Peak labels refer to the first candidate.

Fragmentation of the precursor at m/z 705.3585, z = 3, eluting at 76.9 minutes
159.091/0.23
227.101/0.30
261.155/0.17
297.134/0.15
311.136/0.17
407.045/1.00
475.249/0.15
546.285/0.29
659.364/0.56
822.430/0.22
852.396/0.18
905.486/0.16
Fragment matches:
261.155 → y2
475.249 → y4
546.285 → y5
659.364 → y6
822.430 → y7
311.136 → b2
852.396 → b6
227.101 → int(PE)
159.091 → imm W
Assignment: YFLNQWPELTYIAVDNK
Estimated confidence: 0.90
Modifications: none
Theoretical neutral mass: 2113.0520 Da
Mass error: +0.8 ppm
Intensity explained: 63%
Backbone bonds with an ion: 7 of 16
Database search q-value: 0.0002
Source protein: N-alpha-acetyltransferase 30 (MAK3, Q03503)
Observed mass: 2113.054 Da
Order taken from the database: Y1-F2, L3-W6, P7-T10, V14-D15, N16-K17

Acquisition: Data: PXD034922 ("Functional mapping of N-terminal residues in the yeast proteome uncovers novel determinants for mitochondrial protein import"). The sample was taken from Saccharomyces cerevisiae. Sample conditions: strain: BY4741; material: cells; genotype: MAK3-protein A tagged; treatment: bait Mak3p (NatC); extract: IgG affinity purification of translating ribosomes (sel-TRAP). The peptides result from digestion with trypsin. The spectra come from Q Exactive, and fragmentation was by HCD.